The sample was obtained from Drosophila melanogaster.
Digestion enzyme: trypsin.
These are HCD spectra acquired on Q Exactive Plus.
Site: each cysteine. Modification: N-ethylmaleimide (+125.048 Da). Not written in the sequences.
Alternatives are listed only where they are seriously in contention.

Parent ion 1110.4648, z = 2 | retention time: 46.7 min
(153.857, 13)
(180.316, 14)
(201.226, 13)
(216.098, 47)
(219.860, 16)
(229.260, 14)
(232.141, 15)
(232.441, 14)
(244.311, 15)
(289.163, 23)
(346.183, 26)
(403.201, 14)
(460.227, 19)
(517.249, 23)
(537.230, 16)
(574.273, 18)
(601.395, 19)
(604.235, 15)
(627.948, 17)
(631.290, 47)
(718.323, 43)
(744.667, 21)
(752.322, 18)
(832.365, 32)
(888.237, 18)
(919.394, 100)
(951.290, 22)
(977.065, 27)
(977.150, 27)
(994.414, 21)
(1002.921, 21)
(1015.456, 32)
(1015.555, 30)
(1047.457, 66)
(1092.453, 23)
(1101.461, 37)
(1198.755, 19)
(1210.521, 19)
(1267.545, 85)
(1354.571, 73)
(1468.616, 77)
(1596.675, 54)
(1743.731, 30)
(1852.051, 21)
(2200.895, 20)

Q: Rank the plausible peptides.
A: SQSSSFQNSGYQSNSGGGGGGGGR
Estimated probability: 0.99
Alternative assignments: n/a

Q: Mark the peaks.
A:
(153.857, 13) ?
(180.316, 14) ?
(201.226, 13) ?
(216.098, 47) b2
(219.860, 16) ?
(229.260, 14) ?
(232.141, 15) y2
(232.441, 14) ?
(244.311, 15) ?
(289.163, 23) y3
(346.183, 26) y4
(403.201, 14) y5
(460.227, 19) y6
(517.249, 23) y7
(537.230, 16) ?
(574.273, 18) y8
(601.395, 19) ?
(604.235, 15) ?
(627.948, 17) ?
(631.290, 47) y9
(718.323, 43) y10
(744.667, 21) ?
(752.322, 18) b7
(832.365, 32) y11
(888.237, 18) ?
(919.394, 100) y12
(951.290, 22) ?
(977.065, 27) ?
(977.150, 27) ?
(994.414, 21) y22-17^2+
(1002.921, 21) y22^2+
(1015.456, 32) ?
(1015.555, 30) ?
(1047.457, 66) y13
(1092.453, 23) ?
(1101.461, 37) prec-18^2+
(1198.755, 19) ?
(1210.521, 19) y14
(1267.545, 85) y15
(1354.571, 73) y16
(1468.616, 77) y17
(1596.675, 54) y18
(1743.731, 30) y19
(1852.051, 21) ?
(2200.895, 20) ?

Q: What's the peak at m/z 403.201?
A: The annotation at m/z 403.201 is y5, which stands for the last 5 residues (GGGGR), charge 1+.